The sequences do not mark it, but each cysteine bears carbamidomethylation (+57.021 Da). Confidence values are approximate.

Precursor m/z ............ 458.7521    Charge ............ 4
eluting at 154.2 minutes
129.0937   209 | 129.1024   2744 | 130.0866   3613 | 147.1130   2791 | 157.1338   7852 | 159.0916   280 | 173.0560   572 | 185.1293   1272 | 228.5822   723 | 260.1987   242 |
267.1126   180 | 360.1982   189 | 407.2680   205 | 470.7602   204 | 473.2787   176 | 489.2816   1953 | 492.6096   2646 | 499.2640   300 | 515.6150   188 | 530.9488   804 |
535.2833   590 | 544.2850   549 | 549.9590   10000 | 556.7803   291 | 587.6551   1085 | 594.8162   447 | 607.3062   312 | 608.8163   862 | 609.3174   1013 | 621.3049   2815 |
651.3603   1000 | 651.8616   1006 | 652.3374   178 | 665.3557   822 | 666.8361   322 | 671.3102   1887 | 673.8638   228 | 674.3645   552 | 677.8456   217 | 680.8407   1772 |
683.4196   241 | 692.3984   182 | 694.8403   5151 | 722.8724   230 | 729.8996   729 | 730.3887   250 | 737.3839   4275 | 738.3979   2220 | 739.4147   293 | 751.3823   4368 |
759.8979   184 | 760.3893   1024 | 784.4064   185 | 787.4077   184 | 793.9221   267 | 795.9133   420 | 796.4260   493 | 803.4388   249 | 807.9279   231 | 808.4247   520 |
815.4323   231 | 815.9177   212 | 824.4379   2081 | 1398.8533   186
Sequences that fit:
#1 ALGN[Deamidated]GLRGDVWREFIK (0.98)
Theoretical neutral mass: 1830.9741 Da
Share of listed intensity explained: 55%
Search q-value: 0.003
Neutral mass: 1830.979 Da
Order not shown by the fragments: G5-D9, V10-W11, R12-E13
Fragment matches: 129.1024 = y1-H2O, 130.0866 = y1-NH3, 147.1130 = y1, 157.1338 = a2, 159.0916 = imm. W, 173.0560 = int GN[Deamidated], 185.1293 = b2, 260.1987 = y2, 407.2680 = y3, 489.2816 = y7++, 492.6096 = y12+++, 530.9488 = y13+++, 549.9590 = y14+++, 587.6551 = y15+++, 692.3984 = y5, 729.8996 = y12-NH3++, 738.3979 = y12++, 787.4077 = y13-NH3++, 795.9133 = y13++, 815.4323 = y14-H2O++, 815.9177 = y14-NH3++, 824.4379 = y14++

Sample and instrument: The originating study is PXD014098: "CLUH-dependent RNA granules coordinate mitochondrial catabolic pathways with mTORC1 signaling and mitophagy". This sample is of Mus musculus origin. Recorded for this sample: material: primary hepatocytes; genotype: liver-specific Cluh knockout. The peptides come from proteins digested with trypsin. Instrument: Q Exactive, HCD.